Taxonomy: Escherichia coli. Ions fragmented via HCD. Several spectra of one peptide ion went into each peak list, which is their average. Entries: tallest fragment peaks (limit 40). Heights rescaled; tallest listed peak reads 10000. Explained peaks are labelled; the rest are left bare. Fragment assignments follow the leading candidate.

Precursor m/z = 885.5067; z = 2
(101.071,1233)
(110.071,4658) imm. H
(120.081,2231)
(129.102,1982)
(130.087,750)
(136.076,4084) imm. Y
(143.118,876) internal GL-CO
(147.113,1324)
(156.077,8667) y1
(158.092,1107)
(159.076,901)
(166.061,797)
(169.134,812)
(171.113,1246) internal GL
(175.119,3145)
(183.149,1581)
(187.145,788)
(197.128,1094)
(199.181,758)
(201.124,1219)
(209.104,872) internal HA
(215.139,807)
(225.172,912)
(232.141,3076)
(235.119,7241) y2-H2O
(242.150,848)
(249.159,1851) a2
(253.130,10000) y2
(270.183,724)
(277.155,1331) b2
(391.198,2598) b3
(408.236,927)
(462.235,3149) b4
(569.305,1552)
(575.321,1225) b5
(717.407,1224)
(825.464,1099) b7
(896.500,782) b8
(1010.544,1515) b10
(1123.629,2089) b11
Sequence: YLNAIIHAGGLPIALPH - 99%
Formula: C84H132N22O20
From protein: Gamma-glutamyl-gamma-aminobutyrate hydrolase PuuD (puuD, P76038)
Organism: Escherichia coli